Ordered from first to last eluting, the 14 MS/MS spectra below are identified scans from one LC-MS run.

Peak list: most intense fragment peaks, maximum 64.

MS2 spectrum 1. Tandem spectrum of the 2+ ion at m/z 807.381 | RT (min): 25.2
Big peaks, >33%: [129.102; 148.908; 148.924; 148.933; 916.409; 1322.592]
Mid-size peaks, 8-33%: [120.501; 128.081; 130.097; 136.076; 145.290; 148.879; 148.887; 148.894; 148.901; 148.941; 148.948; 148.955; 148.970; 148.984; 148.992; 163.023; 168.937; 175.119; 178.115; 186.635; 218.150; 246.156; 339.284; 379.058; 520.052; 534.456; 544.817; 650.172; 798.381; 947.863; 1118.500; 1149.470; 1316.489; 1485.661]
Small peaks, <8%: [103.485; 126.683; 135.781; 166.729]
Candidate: KYGFTTPSGENGEAR, 0.90
Fragment matches:
136.076	imm. Y
175.119	y1
246.156	y2
798.381	precursor-H2O++
916.409	y9
1118.500	y11
1322.592	y13
1485.661	y14

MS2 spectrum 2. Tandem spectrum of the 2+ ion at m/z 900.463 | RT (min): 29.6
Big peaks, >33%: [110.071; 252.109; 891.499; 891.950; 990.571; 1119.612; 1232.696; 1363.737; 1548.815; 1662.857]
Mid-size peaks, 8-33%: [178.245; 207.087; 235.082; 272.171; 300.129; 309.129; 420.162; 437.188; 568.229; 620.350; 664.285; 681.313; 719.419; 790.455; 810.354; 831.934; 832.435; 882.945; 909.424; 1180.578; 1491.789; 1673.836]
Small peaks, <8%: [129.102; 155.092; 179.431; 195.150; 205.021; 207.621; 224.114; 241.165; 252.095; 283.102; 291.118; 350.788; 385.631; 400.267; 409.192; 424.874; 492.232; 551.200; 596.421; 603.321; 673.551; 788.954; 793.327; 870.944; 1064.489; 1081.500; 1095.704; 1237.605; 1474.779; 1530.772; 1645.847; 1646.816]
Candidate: HNGQMLEVTAVGYKPR, 0.99
Fragment matches:
110.071	imm. H
224.114	a2
235.082	b2-NH3
252.109	b2
272.171	y2
291.118	b3-H2O
300.129	internal-NGQ
309.129	b3
400.267	y3
409.192	a4
420.162	b4-NH3
437.188	b4
551.200	b5-NH3
568.229	b5
603.321	y5-NH3
620.350	y5
664.285	b6-NH3
681.313	b6
719.419	y6
790.455	y7
793.327	b7-NH3
810.354	b7
831.934	y15++
832.435	y15++ isotope
891.499	y8
891.950	precursor-NH3++
909.424	b8
990.571	y9
1064.489	b10-NH3
1081.500	b10
1119.612	y10
1180.578	b11
1232.696	y11
1237.605	b12
1363.737	y12
1474.779	y13-NH3
1491.789	y13
1548.815	y14
1645.847	y15-NH3
1662.857	y15

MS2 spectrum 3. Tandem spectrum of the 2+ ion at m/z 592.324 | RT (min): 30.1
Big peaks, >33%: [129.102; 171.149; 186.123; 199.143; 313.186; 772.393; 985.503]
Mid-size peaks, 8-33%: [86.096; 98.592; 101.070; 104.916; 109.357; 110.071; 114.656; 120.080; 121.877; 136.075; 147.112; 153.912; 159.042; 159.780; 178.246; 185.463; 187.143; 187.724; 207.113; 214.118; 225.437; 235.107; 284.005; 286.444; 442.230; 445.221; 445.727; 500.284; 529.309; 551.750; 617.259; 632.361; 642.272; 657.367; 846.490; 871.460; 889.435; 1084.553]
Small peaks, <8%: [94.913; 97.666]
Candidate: VVNVDQSPIGR, 0.99
Fragment matches:
86.096	imm. L/I
101.070	imm. Q
171.149	a2
186.123	internal-VN-CO
199.143	b2
214.118	internal-VN
313.186	b3
529.309	y5
657.367	y6
772.393	y7
871.460	y8
985.503	y9

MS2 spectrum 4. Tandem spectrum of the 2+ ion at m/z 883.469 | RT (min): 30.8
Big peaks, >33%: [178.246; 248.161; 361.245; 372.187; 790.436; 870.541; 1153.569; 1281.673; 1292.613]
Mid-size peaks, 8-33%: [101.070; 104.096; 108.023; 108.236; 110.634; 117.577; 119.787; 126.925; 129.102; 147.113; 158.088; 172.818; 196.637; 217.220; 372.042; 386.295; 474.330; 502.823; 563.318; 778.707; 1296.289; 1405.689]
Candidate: VSQGIKDYSNAEIITK, 0.90
Fragment matches:
101.070	imm. Q
129.102	y1-H2O
147.113	y1
248.161	y2
361.245	y3
372.187	b4
474.330	y4
1153.569	y10
1281.673	y11
1292.613	b12
1405.689	b13

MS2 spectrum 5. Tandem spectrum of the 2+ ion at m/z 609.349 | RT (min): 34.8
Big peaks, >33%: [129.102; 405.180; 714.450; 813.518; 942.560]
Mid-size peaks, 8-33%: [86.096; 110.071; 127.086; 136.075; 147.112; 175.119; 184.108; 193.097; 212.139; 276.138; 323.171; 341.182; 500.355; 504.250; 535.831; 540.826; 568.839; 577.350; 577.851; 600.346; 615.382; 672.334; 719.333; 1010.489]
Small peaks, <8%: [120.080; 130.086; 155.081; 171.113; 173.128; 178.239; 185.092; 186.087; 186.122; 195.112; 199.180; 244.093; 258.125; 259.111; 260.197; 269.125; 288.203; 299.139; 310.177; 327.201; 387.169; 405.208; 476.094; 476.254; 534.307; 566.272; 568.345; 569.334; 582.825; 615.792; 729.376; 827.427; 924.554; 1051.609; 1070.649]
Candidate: M(+15.99)KEVVDLVLR, 0.99
Fragment matches:
86.096	imm. L/I
175.119	y1
212.139	b2-CH4SO
258.125	b2-H2O
259.111	b2-NH3
276.138	b2
288.203	y2
341.182	b3-CH4SO
387.169	b3-H2O
405.180	b3
476.254	a4
500.355	y4
504.250	b4
535.831	y9++
577.350	precursor-CH4SO++
577.851	precursor-CH4SO++ isotope
600.346	precursor-H2O++
615.382	y5
714.450	y6
813.518	y7
924.554	y8-H2O
942.560	y8
1070.649	y9

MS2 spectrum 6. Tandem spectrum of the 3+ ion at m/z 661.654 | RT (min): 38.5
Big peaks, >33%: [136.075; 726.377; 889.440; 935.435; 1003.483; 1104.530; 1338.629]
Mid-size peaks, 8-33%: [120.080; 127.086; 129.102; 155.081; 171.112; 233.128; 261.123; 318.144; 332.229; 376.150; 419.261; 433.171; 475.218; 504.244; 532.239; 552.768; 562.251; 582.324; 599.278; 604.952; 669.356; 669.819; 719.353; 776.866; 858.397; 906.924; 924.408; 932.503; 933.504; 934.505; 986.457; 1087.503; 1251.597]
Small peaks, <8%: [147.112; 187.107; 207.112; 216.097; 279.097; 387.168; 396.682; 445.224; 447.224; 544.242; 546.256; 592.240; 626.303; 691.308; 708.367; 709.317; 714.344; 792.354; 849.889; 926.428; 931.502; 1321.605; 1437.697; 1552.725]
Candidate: IGPYDVSFTNYGSYSGKK, 0.99
Fragment matches:
120.080	imm. F
127.086	internal-GP-CO
129.102	y1-H2O
136.075	imm. Y
147.112	y1
155.081	internal-GP
171.112	b2
187.107	internal-VS
216.097	internal-TN
233.128	internal-PY-CO
261.123	internal-PY
279.097	internal-YD
318.144	internal-GPY
332.229	y3
376.150	internal-PYD
419.261	y4
433.171	internal-GPYD
445.224	y8++
475.218	internal-PYDV
546.256	b5
552.768	y10++
562.251	internal-PYDVS
582.324	y5
604.952	y16+++
626.303	y11++
669.356	y6
669.819	y12++
708.367	y7-H2O
709.317	internal-PYDVSF
714.344	b7-H2O
719.353	y13++
726.377	y7
776.866	y14++
849.889	y15-NH3++
858.397	y15++
889.440	y8
906.924	y16++
926.428	y17-H2O++
935.435	y17++
986.457	y9-NH3
1003.483	y9
1087.503	y10-NH3
1104.530	y10
1251.597	y11
1321.605	y12-NH3
1338.629	y12
1437.697	y13
1552.725	y14

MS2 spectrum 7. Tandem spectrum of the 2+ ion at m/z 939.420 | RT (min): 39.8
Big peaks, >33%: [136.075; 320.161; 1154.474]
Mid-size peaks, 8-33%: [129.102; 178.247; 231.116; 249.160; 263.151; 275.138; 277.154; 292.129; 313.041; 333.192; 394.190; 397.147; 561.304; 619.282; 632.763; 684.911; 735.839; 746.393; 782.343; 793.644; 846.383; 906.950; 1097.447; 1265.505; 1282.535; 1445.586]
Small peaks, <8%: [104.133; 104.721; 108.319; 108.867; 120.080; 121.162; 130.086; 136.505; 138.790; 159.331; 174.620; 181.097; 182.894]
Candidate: GVYIYQGGEEYNGDWK, 0.99
Fragment matches:
129.102	a2
130.086	y1-NH3
136.075	imm. Y
249.160	internal-YI-CO
277.154	internal-YI
292.129	internal-YQ
320.161	b3
333.192	y2
619.282	y5
632.763	y11-H2O++
782.343	y6
1097.447	y9
1154.474	y10
1265.505	y11-NH3
1282.535	y11
1445.586	y12

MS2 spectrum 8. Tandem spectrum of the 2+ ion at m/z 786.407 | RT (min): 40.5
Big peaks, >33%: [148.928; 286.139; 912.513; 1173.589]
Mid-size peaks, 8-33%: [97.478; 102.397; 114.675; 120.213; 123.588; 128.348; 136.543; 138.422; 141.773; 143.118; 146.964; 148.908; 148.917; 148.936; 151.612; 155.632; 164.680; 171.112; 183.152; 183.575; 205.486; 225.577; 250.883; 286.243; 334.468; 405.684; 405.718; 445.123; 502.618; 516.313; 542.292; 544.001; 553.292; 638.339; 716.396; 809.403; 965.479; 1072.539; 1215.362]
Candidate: AVDITC(+57.02)PVAELQQK, 0.99
Fragment matches:
143.118	a2
171.112	b2
286.139	b3
516.313	y4
716.396	y6
912.513	y8
1072.539	y9
1173.589	y10

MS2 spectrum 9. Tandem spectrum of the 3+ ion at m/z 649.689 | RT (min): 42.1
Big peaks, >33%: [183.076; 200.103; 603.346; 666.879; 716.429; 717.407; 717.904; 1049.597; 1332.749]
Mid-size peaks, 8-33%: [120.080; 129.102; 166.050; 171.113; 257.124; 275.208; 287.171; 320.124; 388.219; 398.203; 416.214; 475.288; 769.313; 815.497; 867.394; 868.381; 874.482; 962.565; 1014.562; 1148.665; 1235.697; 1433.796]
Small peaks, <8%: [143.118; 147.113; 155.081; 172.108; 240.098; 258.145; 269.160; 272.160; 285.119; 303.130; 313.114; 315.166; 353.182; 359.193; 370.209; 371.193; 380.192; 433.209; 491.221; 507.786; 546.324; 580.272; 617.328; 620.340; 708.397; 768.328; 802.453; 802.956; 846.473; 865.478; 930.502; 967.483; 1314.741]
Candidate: AQGSGITPSVSFVLGAAEKK, 0.99
Fragment matches:
120.080	imm. F
129.102	y1-H2O
143.118	internal-GI-CO
147.113	y1
171.113	internal-GI
172.108	a2
183.076	b2-NH3
200.103	b2
240.098	b3-NH3
257.124	b3
258.145	internal-EK
272.160	internal-GIT
275.208	y2
315.166	internal-GSGI
359.193	internal-SGIT
371.193	internal-PSVS
475.288	y4
546.324	y5
603.346	y6
617.328	internal-PSVSFV
666.879	y13++
708.397	y14-H2O++
716.429	y7
717.407	y14++
717.904	y14++ isotope
802.453	y16++
802.956	y16++ isotope
815.497	y8
865.478	y18-H2O++
874.482	y18++
962.565	y9
967.483	b11-H2O
1049.597	y10
1148.665	y11
1235.697	y12
1314.741	y13-H2O
1332.749	y13
1433.796	y14

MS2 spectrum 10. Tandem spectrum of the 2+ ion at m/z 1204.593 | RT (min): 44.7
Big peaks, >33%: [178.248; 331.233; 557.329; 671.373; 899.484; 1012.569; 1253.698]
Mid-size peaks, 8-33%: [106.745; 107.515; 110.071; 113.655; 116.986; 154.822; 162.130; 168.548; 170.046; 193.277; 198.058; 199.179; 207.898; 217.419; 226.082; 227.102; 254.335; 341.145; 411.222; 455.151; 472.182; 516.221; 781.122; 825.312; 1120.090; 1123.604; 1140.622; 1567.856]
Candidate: DNNQNQQGQQLQIDLNPEIAK, 0.90
Fragment matches:
227.102	internal-PE
331.233	y3
341.145	internal-NPE
411.222	internal-PEIA
455.151	b4-NH3
472.182	b4
557.329	y5
671.373	y6
825.312	b7-NH3
899.484	y8
1012.569	y9
1123.604	y10-NH3
1140.622	y10
1253.698	y11

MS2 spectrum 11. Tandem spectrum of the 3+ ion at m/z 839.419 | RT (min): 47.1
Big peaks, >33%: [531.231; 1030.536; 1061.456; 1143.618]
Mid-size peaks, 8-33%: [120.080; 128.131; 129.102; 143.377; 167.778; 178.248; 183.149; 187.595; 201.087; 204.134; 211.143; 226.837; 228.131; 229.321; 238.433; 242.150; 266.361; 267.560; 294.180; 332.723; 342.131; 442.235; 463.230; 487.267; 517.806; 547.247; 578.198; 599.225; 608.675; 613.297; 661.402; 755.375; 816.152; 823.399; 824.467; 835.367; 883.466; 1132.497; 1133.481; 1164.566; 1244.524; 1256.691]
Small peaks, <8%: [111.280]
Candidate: KFPNPGIEFIIQAPEDQEMQGK, 0.90
Fragment matches:
120.080	imm. F
129.102	y1-H2O
204.134	y2
242.150	internal-IQ
342.131	internal-PED
442.235	b8++
463.230	y4
487.267	b4
531.231	y9++
599.225	internal-PEDQE
835.367	y7
883.466	b8
1030.536	b9
1061.456	y9
1132.497	y10
1143.618	b10
1256.691	b11

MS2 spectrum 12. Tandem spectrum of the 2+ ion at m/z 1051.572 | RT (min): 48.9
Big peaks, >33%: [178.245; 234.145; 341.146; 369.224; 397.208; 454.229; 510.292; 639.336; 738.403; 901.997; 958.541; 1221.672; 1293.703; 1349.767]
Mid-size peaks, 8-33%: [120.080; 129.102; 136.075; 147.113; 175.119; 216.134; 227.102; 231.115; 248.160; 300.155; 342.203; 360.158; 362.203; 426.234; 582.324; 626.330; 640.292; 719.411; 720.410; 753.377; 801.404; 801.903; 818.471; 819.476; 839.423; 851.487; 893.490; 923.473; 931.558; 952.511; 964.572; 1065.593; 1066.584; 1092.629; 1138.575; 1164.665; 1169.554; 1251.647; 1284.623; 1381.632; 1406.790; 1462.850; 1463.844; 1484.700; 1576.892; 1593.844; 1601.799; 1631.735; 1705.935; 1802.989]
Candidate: ADIPENIKEQLIVELYSK, 0.99
Fragment matches:
129.102	y1-H2O
136.075	imm. Y
147.113	y1
216.134	y2-H2O
227.102	internal-PE
234.145	y2
300.155	b3
341.146	internal-PEN
342.203	internal-IVE
397.208	b4
454.229	internal-IPEN
510.292	y4
582.324	internal-PENIK
626.330	b11++
639.336	y5
640.292	b6
738.403	y6
753.377	b7
851.487	y7
893.490	y15-NH3++
901.997	y15++
958.541	y16++
964.572	y8
1092.629	y9
1138.575	b10
1221.672	y10
1251.647	b11
1349.767	y11
1462.850	y12
1463.844	y12 isotope
1576.892	y13
1705.935	b15
1802.989	y15

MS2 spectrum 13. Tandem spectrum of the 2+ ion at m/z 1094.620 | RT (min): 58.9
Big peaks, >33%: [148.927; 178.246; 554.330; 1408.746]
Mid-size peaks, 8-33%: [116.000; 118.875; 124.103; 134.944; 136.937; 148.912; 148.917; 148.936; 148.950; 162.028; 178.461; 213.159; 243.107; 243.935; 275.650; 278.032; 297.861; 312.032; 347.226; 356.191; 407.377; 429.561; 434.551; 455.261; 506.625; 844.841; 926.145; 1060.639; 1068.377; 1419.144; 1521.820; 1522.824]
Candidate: VIVNQIIPTEVGFFNGIISK, 0.90
Fragment matches:
213.159	b2
347.226	y3
356.191	internal-NQI
455.261	internal-IVNQ
554.330	b5
1408.746	y13
1521.820	y14
1522.824	y14 isotope

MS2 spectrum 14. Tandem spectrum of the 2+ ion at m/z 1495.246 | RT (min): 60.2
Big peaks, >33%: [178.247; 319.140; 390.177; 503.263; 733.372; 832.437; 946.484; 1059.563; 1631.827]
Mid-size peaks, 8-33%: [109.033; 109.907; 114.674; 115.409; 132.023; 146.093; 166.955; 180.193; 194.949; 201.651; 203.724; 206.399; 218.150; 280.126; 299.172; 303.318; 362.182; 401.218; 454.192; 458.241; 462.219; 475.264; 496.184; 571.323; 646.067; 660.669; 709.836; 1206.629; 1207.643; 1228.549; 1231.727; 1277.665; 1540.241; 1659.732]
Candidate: GFNAILNGEVDDLPEQAFLNVGTIEDAK, 0.90
Fragment matches:
218.150	y2
299.172	internal-NAI
319.140	b3
362.182	a4
390.177	b4
462.219	y4
475.264	a5
503.263	b5
733.372	y7
832.437	y8
946.484	y9
1059.563	y10
1206.629	y11
1228.549	b12-NH3
1277.665	y12
1631.827	y15

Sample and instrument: The sample is from Prevotella intermedia ATCC 25611 = DSM 20706. Experimental condition: strain: ATCC 25611. The sample was digested using trypsin. Mass spectrometer used: Orbitrap Fusion Lumos.